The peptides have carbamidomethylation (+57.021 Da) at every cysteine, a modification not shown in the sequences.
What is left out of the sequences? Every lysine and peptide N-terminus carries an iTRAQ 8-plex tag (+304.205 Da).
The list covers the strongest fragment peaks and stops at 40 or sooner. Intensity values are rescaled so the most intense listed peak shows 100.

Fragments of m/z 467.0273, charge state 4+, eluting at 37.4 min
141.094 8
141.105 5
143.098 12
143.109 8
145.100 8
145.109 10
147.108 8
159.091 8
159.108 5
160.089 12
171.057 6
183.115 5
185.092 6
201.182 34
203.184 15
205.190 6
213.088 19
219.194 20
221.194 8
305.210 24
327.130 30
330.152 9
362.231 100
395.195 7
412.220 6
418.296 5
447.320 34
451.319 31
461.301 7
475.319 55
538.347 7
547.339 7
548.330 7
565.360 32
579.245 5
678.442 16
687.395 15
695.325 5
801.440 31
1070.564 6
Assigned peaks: y1 451.319, y2 565.360, y3 678.442, b1 362.231, b2 475.319, b4 687.395, b5 801.440, y2-NH3 548.330, b8-H2O 1070.564, a2 447.320, internal-PD-CO 185.092, internal-PD 213.088, internal-PDN 327.130, intact tag 305.210
Rank 1: GLPDNISSVLNK, 0.99
PTMs: only the fixed ones; Theoretical neutral mass: 1864.0879 Da; Precursor error: -4.2 ppm; Backbone bonds with an ion: 7 of 11; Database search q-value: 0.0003; Protein match: UTP--glucose-1-phosphate uridylyltransferase (Ugp2, Q91ZJ5); Location: 96-107; Species: Mus musculus

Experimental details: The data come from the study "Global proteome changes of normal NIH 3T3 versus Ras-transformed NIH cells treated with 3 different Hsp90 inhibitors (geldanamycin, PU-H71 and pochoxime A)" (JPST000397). Sampled organism(s): Mus musculus. Conditions of this sample: material: cultured fibroblast cells; time: 24 h treatment; medium: DMEM with 10% fetal bovine serum; mixed in run: normal NIH-3T3 and Ras-transformed NIH-3T3 cells treated with vehicle (DMSO), geldanamycin, PU-H71 or pochoxime A. For digestion, trypsin was used. Instrument: TripleTOF 5600.